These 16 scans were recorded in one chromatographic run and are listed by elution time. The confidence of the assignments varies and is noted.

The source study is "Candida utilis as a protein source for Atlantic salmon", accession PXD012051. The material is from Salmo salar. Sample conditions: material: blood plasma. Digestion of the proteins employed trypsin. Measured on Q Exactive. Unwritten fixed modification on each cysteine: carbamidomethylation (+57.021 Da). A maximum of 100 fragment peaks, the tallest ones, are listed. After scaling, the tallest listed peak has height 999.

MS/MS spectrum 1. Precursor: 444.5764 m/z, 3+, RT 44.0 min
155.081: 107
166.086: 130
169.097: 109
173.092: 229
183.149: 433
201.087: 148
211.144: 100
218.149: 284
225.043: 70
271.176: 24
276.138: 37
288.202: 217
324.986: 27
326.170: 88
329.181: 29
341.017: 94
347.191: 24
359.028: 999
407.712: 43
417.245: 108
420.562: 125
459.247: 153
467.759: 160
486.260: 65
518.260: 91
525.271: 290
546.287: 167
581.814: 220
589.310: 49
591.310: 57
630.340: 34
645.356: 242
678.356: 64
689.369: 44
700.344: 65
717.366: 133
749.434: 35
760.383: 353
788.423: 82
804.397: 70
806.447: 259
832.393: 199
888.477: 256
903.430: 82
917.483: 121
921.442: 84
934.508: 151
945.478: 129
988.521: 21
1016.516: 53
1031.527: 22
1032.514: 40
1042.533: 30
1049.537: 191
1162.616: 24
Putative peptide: APIDQGFRVEAK with an M+1 precursor
Match confidence: secure, 99%
Modified residues: none; Elemental formula: C59H95N17O18; Source protein: Venom factor isoform X1 (LOC106592053, A0ABM3DZ83); Order taken from the database: F7-V9, A11-K12
Matched peaks:
  169.097 b(2)
  218.149 y(2)
  326.170 internal PID
  329.181 y(3)-H2O
  347.191 y(3)
  420.562 y(11)+++
  459.247 y(8)-NH3++
  467.759 y(8)++
  525.271 b(5)
  581.814 y(10)++
  630.340 y(11)++
  749.434 y(6)
  806.447 y(7)
  917.483 y(8)-NH3
  934.508 y(8)
  1031.527 y(9)-H2O
  1032.514 y(9)-NH3
  1049.537 y(9)
  1162.616 y(10)

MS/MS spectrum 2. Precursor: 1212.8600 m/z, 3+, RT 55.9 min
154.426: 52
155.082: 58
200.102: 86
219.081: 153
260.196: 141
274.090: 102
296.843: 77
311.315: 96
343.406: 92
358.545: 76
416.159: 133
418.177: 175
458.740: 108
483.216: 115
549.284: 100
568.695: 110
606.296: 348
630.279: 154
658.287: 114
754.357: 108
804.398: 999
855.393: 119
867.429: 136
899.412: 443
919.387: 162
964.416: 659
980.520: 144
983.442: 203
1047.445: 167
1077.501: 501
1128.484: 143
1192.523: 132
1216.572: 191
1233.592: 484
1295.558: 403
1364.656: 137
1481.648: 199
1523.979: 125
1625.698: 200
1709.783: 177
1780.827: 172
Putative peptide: AM[Oxidation]AQEKDEQPEAGGCTHASEQ[Deamidated]MGVLCPTGCELK
Match confidence: favoured, 80%
Lower-ranked matches: AM[Oxidation]AQEKDEQPEAGGCTHASEQMGVLCPTGCELK with an M+1 precursor - outside chance, 5%
The 1 Da shift has two readings: isotope or deamidation.
Source protein: Fibrinogen beta chain (LOC106578170, A0A1S3NAJ7)
Matched peaks for the leading candidate:
  155.082 b(2)-CH4SO
  200.102 internal AQ
  219.081 b(2)
  260.196 y(2)
  416.159 internal CPTG
  418.177 b(4)
  606.296 y(5)
  658.287 b(6)-NH3
  804.398 y(7)
  855.393 y(15)++
  919.387 b(8)
  964.416 y(8)
  983.442 b(9)-CH4SO
  1047.445 b(9)
  1077.501 y(9)
  1216.572 y(11)-NH3
  1233.592 y(11)
  1295.558 y(24)++
  1364.656 y(12)
  1481.648 y(27)++
  1709.783 y(15)
  1780.827 y(16)

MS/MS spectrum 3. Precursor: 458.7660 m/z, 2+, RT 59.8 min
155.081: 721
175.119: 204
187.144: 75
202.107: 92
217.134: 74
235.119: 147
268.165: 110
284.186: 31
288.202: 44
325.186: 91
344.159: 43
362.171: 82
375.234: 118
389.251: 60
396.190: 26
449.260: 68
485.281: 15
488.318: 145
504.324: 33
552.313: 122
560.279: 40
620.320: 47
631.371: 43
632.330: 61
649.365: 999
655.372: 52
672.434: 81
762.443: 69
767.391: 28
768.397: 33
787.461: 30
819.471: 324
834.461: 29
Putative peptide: PGLPYTIR
Match confidence: secure, 99%
Modified residues: none; Elemental formula: C43H69N11O11; Source protein: Complement C5 isoform X1 (c5, A0A1S3PRG9); Order taken from the database: none
Matched peaks:
  155.081 b(2)
  175.119 y(1)
  268.165 b(3)
  288.202 y(2)
  325.186 y(5)++
  344.159 internal PYT-H2O
  362.171 internal PYT
  389.251 y(3)
  552.313 y(4)
  649.365 y(5)
  762.443 y(6)
  819.471 y(7)

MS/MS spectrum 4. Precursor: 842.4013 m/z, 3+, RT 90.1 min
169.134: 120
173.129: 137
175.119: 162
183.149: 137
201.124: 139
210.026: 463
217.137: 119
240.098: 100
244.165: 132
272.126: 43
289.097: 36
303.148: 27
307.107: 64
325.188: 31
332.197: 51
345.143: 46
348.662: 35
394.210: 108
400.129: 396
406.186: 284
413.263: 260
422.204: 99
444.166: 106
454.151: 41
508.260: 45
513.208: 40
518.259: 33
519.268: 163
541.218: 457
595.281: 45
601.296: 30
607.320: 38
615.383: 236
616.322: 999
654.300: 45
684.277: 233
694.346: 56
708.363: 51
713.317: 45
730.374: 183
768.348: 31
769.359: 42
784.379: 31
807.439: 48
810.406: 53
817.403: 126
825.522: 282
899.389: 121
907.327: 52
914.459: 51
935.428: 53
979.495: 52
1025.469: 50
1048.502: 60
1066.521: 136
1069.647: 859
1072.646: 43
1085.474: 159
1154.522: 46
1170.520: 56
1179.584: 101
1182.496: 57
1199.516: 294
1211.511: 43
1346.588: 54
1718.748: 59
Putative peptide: ISGAEIHVGDSLFNN[Ammonia-loss]GNSNPLCAR
Match confidence: uncertain, 55%
Lower-ranked matches: ISGAEIHVGDSLFNNGN[Ammonia-loss]SNPLCAR - outside chance, 15%; ISGAEIHVGDSLFN[Ammonia-loss]NGNSNPLCAR - outside chance, 5%
The fragments leave the site open.
Matched peaks for the leading candidate:
  173.129 a(2)
  175.119 y(1)
  201.124 b(2)
  272.126 internal VGD
  325.188 internal NPL
  406.186 y(3)
  519.268 y(4)
  616.322 y(5)
  708.363 b(7)
  730.374 y(6)
  769.359 b(15)++
  807.439 b(8)
  817.403 y(7)
  979.495 b(10)
  1025.469 y(19)-H2O++
  1048.502 b(11)-H2O
  1066.521 b(11)
  1085.474 y(10)
  1154.522 y(22)-NH3++
  1179.584 b(12)
  1182.496 y(11)-NH3
  1199.516 y(11)
  1346.588 y(12)
  1718.748 y(16)

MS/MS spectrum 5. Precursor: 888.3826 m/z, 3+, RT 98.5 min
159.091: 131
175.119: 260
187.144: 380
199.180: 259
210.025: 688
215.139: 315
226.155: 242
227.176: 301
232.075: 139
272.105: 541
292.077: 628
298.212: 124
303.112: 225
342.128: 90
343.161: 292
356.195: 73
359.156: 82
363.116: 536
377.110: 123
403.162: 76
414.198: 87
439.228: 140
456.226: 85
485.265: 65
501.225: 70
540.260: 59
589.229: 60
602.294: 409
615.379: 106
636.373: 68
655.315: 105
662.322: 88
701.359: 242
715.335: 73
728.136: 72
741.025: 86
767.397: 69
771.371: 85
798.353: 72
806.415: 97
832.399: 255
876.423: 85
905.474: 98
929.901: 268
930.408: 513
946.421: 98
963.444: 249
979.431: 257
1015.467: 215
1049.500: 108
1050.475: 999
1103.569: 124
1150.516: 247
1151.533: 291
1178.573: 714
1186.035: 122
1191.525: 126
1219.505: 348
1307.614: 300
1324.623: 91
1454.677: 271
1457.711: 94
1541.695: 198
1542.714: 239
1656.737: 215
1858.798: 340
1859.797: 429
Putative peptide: MCAAEAAVSDDSFEKSMMVYYTR with an M+1 precursor
Match confidence: secure, 99%
Modified residues: only the fixed ones; Elemental formula: C112H172N28O39S4; Source protein: Albumin 1 (alb1, P21848); Order taken from the database: M1-C2, A4-A7, S9-D10, Y21-T22
Matched peaks:
  175.119 y(1)
  232.075 internal CA
  292.077 b(2)
  303.112 internal CAA
  343.161 internal AAEA
  363.116 b(3)
  439.228 y(3)
  602.294 y(4)
  701.359 y(5)
  771.371 y(12)++
  832.399 y(6)
  929.901 y(15)++
  930.408 y(15)++ M+1
  946.421 y(7)-NH3
  963.444 y(7)
  979.431 y(16)++
  1050.475 y(8)
  1150.516 y(20)++
  1178.573 y(9)
  1186.035 y(21)++
  1307.614 y(10)
  1454.677 y(11)
  1541.695 y(12)
  1656.737 y(13)
  1858.798 y(15)
  1859.797 y(15) M+1

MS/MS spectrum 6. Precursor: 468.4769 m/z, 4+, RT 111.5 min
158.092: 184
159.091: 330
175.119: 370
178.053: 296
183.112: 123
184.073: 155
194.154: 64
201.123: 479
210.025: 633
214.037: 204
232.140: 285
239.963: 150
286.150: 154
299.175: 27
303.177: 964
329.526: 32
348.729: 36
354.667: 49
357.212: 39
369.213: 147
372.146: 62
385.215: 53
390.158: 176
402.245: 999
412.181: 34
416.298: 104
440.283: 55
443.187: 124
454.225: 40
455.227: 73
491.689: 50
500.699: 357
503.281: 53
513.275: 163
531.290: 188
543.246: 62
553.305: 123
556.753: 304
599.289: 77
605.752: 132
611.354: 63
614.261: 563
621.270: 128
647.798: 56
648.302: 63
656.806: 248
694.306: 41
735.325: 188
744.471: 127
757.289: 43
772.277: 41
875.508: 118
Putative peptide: DLKDFDLDINLEVAGR + a calcium ion in place of two protons (+37.947 Da) (site open)
Match confidence: probable, 90%
Matched peaks:
  158.092 y(1)-NH3
  175.119 y(1)
  201.123 a(2)
  232.140 y(2)
  286.150 y(3)-NH3
  303.177 y(3)
  357.212 b(3)
  385.215 y(4)-NH3
  402.245 y(4)
  443.187 b(7)++
  491.689 b(8)-H2O++
  500.699 b(8)++
  513.275 y(5)-H2O
  531.290 y(5)
  605.752 b(10)-NH3++
  614.261 b(10)++
  735.325 b(12)++
  772.277 b(6)

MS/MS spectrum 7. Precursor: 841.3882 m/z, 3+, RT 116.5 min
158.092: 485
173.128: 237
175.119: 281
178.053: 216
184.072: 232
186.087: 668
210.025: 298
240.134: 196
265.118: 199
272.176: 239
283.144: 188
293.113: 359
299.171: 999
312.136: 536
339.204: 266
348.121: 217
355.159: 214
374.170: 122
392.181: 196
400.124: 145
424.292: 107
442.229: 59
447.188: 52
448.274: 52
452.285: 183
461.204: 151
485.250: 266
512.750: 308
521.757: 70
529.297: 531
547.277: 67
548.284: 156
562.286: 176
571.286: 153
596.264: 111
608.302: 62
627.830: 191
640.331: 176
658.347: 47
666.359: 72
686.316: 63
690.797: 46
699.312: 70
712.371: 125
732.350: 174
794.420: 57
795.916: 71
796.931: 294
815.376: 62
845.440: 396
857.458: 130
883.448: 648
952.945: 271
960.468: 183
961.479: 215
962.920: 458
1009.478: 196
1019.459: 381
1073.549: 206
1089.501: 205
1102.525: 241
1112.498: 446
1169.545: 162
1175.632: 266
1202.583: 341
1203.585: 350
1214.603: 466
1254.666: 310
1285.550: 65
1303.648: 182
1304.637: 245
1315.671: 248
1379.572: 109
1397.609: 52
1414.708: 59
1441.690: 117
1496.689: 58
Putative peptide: no confident match

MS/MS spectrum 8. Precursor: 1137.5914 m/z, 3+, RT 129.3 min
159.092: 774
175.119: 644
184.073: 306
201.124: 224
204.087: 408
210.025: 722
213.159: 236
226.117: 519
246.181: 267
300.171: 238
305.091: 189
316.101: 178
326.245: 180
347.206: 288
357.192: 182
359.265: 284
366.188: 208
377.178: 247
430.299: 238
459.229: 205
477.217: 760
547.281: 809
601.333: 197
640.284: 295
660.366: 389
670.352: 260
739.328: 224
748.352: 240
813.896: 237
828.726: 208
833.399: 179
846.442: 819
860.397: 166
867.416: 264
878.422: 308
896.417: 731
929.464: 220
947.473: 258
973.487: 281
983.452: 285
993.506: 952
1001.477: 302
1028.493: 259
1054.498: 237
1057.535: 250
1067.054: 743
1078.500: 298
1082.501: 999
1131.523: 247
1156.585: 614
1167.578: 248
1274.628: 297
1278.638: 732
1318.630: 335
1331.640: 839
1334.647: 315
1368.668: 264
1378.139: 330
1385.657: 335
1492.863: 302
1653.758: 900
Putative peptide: FASPQLDHWPVPGGHQ[Deamidated]YTLEATSYALLALVK
Match confidence: probable, 85%
Lower-ranked matches: FASPQLDHWPVPGGHQYTLEATSYALLALVK with an M+1 precursor - outside chance, 5%
The 1 Da shift has two readings: isotope or deamidation.
Modified residues: deamidation on Q16; Elemental formula: C160H236N38O45; Order taken from the database: F1-H8, P10-V11, P12-H15, T18-E20, A21-A25, V30-K31
Matched peaks for the leading candidate:
  159.092 imm W
  246.181 y(2)
  359.265 y(3)
  430.299 y(4)
  813.896 b(15)++
  878.422 b(16)++
  896.417 b(8)
  1001.477 b(18)-H2O++
  1067.054 y(20)++
  1082.501 b(9)
  1131.523 b(20)++
  1278.638 b(11)
  1378.139 b(25)++
  1492.863 y(14)

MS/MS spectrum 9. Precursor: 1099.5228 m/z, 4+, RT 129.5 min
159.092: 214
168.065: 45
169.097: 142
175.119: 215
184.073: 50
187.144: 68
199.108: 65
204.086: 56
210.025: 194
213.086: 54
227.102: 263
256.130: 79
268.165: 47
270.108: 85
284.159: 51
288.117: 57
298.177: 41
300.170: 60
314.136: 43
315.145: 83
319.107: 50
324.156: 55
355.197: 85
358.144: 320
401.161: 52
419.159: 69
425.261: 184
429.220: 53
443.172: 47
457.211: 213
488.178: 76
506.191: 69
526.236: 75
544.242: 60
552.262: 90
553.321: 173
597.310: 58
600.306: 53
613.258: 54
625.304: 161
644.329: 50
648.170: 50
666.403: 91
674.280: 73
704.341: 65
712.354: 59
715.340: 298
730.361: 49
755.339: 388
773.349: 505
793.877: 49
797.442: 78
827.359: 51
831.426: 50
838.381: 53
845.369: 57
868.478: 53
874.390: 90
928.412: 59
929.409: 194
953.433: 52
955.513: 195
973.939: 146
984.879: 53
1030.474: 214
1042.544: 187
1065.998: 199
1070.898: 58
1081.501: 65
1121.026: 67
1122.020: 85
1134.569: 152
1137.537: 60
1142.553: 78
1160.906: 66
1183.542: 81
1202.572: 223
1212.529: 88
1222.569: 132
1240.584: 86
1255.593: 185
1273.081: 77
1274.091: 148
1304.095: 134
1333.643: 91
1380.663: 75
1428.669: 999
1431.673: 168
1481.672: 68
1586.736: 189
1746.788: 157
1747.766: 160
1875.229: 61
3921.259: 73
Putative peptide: GETMSPAVPEM[Oxidation]VSVSDTLTWQALAQ[Deamidated]CGTPECSSAMLQHLR with an M+2 precursor
Match confidence: favoured, 70%
Lower-ranked matches: GETMSPAVPEM[Oxidation]VSVSDTLTWQALAQCGTPECSSAMLQHLR with an M+3 precursor - outside chance, 20%
The 1 Da shift has two readings: isotope or deamidation.
Source protein: Apolipoprotein B-100 (LOC106571178, A0A1S3M854)
Matched peaks for the leading candidate:
  159.092 imm W
  169.097 internal PA
  175.119 y(1)
  199.108 internal TP
  227.102 internal PE
  256.130 internal SPA
  268.165 internal PAV
  270.108 b(3)-H2O
  288.117 b(3)
  315.145 internal WQ
  319.107 internal CGT
  355.197 internal SPAV
  419.159 b(4)
  425.261 y(3)
  488.178 b(5)-H2O
  506.191 b(5)
  553.321 y(4)
  666.403 y(5)
  674.280 b(7)
  755.339 b(8)-H2O
  773.349 b(8)
  793.877 y(14)++
  797.442 y(6)
  868.478 y(7)
  929.409 y(16)-H2O++
  955.513 y(8)
  973.939 y(17)++
  1030.474 y(18)++
  1042.544 y(9)
  1065.998 y(19)++
  1121.026 y(20)-H2O++
  1202.572 y(10)
  1240.584 y(33)+++
  1380.663 y(24)++
  1428.669 y(12)
  1481.672 y(26)++
  1586.736 y(14)
  1746.788 y(15)

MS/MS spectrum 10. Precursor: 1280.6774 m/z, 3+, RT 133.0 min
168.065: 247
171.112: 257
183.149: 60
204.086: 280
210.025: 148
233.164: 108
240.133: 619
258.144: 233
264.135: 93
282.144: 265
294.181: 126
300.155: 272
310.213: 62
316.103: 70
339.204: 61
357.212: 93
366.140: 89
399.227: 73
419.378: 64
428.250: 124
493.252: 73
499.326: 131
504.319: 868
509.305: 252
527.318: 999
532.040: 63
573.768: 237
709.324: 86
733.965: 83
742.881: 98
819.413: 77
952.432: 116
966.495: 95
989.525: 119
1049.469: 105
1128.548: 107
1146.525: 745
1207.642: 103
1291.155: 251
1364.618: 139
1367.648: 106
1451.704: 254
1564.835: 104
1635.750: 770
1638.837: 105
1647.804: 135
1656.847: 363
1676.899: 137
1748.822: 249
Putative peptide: AVEKVPVLLGVTN[Deamidated]HEFGWILPSSFAPPGWSEGFNR with an M+1 precursor
Match confidence: favoured, 80%
Lower-ranked matches: AVEKVPVLLGVTNHEFGWILPSSFAPPGWSEGFNR with an M+2 precursor - outside chance, 5%
The 1 Da shift has two readings: isotope or deamidation.
Matched peaks for the leading candidate:
  171.112 b(2)
  240.133 internal EK-H2O
  258.144 internal EK
  282.144 b(3)-H2O
  300.155 b(3)
  310.213 internal PVL
  339.204 internal VEK-H2O
  357.212 internal VEK
  428.250 b(4)
  493.252 y(4)
  499.326 a(5)
  509.305 b(5)-H2O
  527.318 b(5)
  573.768 y(10)++
  709.324 y(6)
  952.432 y(8)
  989.525 b(18)++
  1049.469 y(9)
  1146.525 y(10)
  1364.618 y(12)
  1367.648 y(24)++
  1635.750 y(15)
  1647.804 y(30)-H2O++
  1656.847 y(30)++
  1748.822 y(16)

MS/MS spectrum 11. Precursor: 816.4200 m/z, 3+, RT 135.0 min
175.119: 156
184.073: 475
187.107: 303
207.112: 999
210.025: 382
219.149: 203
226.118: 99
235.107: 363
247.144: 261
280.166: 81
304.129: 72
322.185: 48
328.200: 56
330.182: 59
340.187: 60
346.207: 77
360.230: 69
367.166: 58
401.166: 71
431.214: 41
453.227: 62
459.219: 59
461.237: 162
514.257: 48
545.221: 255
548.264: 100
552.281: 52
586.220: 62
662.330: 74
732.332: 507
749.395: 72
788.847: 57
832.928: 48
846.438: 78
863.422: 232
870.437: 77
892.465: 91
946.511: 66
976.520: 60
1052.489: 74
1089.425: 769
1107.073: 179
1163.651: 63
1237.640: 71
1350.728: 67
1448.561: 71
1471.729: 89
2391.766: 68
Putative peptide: SFSSFSALRPFLMILW[Oxidation]SDQAK
Match confidence: uncertain, 40%
Matched peaks:
  207.112 a(2)
  235.107 b(2)
  304.129 b(3)-H2O
  328.200 y(3)-H2O
  346.207 y(3)
  367.166 y(6)-NH3++
  461.237 y(4)
  548.264 y(5)
  662.330 b(12)-NH3++
  732.332 y(6)-H2O
  863.422 y(7)
  946.511 y(16)++
  976.520 y(8)
  1107.073 y(19)++
  1471.729 b(13)

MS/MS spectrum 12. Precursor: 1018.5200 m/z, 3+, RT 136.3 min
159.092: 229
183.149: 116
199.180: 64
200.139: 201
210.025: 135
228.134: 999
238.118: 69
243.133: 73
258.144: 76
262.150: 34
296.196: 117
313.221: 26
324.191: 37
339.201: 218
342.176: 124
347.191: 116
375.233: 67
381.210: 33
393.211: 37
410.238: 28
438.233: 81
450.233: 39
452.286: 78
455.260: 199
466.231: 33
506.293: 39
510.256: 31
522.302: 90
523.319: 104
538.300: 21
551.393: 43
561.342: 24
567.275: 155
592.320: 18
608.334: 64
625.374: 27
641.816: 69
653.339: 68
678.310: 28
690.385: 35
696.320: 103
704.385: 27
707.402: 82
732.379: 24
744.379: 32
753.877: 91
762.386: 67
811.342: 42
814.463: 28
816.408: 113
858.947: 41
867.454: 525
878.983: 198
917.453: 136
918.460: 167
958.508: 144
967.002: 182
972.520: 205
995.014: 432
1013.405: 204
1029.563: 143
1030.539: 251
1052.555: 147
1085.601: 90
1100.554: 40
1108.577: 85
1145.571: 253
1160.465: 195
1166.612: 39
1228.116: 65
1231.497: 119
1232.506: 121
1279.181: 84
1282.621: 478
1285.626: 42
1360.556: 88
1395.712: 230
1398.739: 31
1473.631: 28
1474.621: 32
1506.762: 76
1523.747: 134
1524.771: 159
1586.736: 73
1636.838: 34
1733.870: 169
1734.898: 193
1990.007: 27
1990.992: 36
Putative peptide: unidentified

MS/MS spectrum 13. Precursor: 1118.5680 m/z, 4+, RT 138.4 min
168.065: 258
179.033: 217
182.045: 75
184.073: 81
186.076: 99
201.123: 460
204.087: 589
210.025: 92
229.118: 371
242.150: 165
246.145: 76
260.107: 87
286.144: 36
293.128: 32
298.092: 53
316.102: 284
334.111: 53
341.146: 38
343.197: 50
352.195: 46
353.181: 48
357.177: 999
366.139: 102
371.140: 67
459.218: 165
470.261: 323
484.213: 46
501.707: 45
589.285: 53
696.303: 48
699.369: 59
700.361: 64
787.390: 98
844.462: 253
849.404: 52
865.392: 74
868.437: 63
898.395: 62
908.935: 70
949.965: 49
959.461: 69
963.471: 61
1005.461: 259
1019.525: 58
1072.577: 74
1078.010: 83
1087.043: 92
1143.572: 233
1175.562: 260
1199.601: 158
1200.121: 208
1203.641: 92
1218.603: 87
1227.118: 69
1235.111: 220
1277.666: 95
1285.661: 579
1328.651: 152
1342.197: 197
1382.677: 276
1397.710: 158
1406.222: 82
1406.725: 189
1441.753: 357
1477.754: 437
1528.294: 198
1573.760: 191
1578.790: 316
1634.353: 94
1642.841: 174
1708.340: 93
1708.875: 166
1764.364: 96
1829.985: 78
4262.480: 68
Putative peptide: DLQIQTTQQMQTTAAQ[Deamidated]ITALLQQVQDKEDEIDRVQAENK
Match confidence: favoured, 65%
Lower-ranked matches: DLQIQTTQQMQTTAAQITALLQQVQDKEDEIDRVQAENK with an M+1 precursor - outside chance, 15%
The 1 Da shift has two readings: isotope or deamidation.
Matched peaks for the leading candidate:
  201.123 a(2)
  229.118 b(2)
  242.150 internal LQ
  260.107 internal QM
  286.144 y(5)-H2O++
  343.197 internal IQT
  357.177 b(3)
  459.218 internal QTTQ
  470.261 b(4)
  589.285 y(5)
  699.369 b(6)
  787.390 y(13)++
  844.462 y(7)
  908.935 y(15)++
  949.965 y(16)-NH3++
  1072.577 y(9)
  1078.010 y(18)-NH3++
  1199.601 y(20)++
  1235.111 y(21)++
  1285.661 y(22)++
  1342.197 y(23)++
  1397.710 y(24)-H2O++
  1406.725 y(24)++
  1477.754 y(26)++
  1528.294 y(27)++
  1573.760 y(13)
  1578.790 y(28)++
  1634.353 y(29)-NH3++
  1642.841 y(29)++
  1708.340 y(30)++

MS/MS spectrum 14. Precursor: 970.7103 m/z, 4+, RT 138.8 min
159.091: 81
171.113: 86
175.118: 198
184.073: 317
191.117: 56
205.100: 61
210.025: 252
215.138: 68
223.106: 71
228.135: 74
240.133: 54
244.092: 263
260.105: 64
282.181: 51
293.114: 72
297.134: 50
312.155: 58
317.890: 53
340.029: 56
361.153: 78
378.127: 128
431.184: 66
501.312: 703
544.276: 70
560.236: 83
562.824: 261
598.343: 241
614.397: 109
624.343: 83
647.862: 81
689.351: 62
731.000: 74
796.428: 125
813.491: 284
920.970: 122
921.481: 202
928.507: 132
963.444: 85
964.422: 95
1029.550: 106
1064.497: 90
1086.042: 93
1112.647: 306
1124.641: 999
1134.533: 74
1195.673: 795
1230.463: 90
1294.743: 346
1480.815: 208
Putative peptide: GIDQYSYDGDDFLAFDDVTMQ[Deamidated]WVAPVDQALPTKR with an M+2 precursor
Match confidence: uncertain, 50%
Lower-ranked matches: GIDQYSYDGDDFLAFDDVTMQWVAPVDQALPTKR with an M+3 precursor - uncertain, 40%
The 1 Da shift has two readings: isotope or deamidation.
Matched peaks for the leading candidate:
  159.091 imm W
  171.113 b(2)
  175.118 y(1)
  244.092 internal DQ
  282.181 internal ALP
  312.155 internal PVD
  378.127 internal DDF
  501.312 y(4)
  560.236 b(5)-NH3
  562.824 y(10)++
  598.343 y(11)++
  614.397 y(5)
  796.428 y(14)-H2O++
  813.491 y(7)
  921.481 y(16)++
  1086.042 y(19)++
  1124.641 y(10)
  1195.673 y(11)
  1294.743 y(12)
  1480.815 y(13)

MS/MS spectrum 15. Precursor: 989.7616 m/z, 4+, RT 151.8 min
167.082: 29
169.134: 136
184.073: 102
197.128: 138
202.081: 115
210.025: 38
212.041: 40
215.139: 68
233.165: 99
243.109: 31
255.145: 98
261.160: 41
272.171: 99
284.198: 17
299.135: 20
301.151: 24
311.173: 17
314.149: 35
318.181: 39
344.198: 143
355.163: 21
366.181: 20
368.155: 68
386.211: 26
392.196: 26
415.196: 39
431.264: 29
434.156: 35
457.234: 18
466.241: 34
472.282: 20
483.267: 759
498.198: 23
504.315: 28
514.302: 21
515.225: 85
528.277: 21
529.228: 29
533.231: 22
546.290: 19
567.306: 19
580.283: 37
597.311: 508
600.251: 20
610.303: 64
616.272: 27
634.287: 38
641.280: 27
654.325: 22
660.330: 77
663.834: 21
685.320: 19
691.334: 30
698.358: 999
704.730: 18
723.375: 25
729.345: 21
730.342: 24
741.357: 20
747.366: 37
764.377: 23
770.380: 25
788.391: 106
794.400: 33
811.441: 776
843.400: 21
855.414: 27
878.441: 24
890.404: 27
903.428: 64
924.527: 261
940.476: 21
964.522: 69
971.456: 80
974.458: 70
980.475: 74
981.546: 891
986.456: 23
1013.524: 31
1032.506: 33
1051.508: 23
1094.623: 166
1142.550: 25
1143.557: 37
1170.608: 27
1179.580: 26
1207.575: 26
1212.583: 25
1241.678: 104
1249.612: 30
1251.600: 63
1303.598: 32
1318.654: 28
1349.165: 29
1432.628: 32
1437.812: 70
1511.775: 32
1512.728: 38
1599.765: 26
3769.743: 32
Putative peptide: SNPSFTLNQPFFFALM[Oxidation]DDKTQAPVFLGIITNPNPR with an M+2 precursor
Match confidence: favoured, 80%
Matched peaks:
  169.134 internal PV-CO
  184.073 b(2)-H2O
  197.128 internal PV
  202.081 b(2)
  215.139 internal TL
  233.165 internal FL-CO
  243.109 internal NQ
  255.145 y(2)-NH3
  261.160 internal FL
  272.171 y(2)
  284.198 internal LGI
  299.135 b(3)
  301.151 internal TQA
  318.181 internal FLG
  344.198 internal PVF
  366.181 internal FFA
  368.155 b(4)-H2O
  386.211 y(3)
  392.196 internal PFF
  431.264 internal FLGI
  466.241 y(4)-NH3
  483.267 y(4)
  514.302 internal PVFLG
  515.225 b(5)-H2O
  533.231 b(5)
  546.290 internal PSFTL
  580.283 y(5)-NH3
  597.311 y(5)
  610.303 internal PFFFA
  616.272 b(6)-H2O
  634.287 b(6)
  660.330 internal PSFTLN
  698.358 y(6)
  729.345 b(7)-H2O
  730.342 b(7)-NH3
  747.366 b(7)
  811.441 y(7)
  843.400 b(8)-H2O
  924.527 y(8)
  964.522 y(9)-NH3
  971.456 b(9)-H2O
  981.546 y(9)
  1094.623 y(10)
  1437.812 y(13)

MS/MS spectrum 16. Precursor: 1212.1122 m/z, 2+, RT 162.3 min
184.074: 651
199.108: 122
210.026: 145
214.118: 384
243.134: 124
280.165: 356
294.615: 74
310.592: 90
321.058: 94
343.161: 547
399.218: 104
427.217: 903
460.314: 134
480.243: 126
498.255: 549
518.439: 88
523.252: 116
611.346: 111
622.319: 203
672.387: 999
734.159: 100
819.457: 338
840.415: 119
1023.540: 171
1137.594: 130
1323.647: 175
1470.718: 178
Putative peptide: [Carbamyl]-GLEPTVEALFGENGFFPDTVLK
Match confidence: uncertain, 40%
Matched peaks:
  199.108 internal PT
  214.118 b(2)
  243.134 internal LE
  343.161 b(3)
  427.217 internal EPTV
  460.314 y(4)
  498.255 internal PTVEA
  523.252 b(5)-H2O
  622.319 b(6)-H2O
  672.387 y(6)
  819.457 y(7)
  840.415 b(8)
  1023.540 y(9)
  1137.594 y(10)
  1323.647 y(12)
  1470.718 y(13)